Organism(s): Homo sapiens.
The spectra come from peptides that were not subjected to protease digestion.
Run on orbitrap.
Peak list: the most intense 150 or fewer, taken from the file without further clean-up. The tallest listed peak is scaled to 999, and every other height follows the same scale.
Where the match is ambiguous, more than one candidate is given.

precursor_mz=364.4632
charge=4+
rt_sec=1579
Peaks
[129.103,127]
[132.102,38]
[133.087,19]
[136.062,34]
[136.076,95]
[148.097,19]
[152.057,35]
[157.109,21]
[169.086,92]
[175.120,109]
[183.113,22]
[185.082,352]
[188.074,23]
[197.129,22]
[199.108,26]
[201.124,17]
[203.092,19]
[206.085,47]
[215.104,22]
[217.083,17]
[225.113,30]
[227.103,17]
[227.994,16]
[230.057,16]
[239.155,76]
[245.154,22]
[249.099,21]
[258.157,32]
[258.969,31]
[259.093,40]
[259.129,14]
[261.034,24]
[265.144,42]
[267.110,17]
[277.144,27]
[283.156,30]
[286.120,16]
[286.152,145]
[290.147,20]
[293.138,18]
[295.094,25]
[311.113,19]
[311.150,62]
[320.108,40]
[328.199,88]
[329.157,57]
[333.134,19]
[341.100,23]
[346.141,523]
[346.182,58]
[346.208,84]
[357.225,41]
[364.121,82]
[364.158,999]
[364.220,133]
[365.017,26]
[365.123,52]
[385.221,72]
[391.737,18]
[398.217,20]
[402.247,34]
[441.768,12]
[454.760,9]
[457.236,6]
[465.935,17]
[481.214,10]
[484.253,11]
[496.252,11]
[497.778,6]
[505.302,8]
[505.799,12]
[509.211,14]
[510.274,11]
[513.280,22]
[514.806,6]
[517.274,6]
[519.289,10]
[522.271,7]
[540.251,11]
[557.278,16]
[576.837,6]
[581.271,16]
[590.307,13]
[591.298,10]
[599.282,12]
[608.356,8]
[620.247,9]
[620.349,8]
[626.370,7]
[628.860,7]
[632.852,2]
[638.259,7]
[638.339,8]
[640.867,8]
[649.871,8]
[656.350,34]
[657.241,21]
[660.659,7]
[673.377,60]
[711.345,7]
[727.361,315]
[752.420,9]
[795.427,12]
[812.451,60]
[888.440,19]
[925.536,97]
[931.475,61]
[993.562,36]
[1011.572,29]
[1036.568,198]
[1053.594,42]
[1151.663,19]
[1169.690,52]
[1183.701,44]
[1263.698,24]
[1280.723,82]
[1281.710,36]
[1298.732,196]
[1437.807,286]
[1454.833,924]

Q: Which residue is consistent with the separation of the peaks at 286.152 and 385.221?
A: They sit 99.069 apart, and that matches valine (V) (residue mass 99.068).

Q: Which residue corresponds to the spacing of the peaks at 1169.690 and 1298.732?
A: The spacing of 129.042 matches glutamate (E), whose residue mass is 129.043.

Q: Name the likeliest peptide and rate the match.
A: REVQLRVQRDR, probability 0.99

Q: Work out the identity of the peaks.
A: 1454.83 = prec, 1298.73 = y10, 286.15 = b2, 175.12 = y1, 925.54 = y7-NH3, 1280.72 = b10, 385.22 = b3, 812.45 = y6-NH3, 673.38 = y5, 1169.69 = y9, 1053.59 = y8-NH3, 357.23 = a3, 1281.71 = y10-NH3, 656.35 = y5-NH3, 258.16 = a2, 1263.70 = b10-NH3, 513.28 = b4, 157.11 = y1-H2O, 290.15 = y2, 391.74 = b6^2, 557.28 = y4-NH3, 496.25 = b4-NH3, 640.87 = b10^2, 505.30 = b8^2, 649.87 = y10^2, 608.36 = b5-H2O, 626.37 = b5, 576.84 = y9-NH3^2

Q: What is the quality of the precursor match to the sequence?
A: Theoretical m/z = 364.4629, thus error = +0.8 ppm.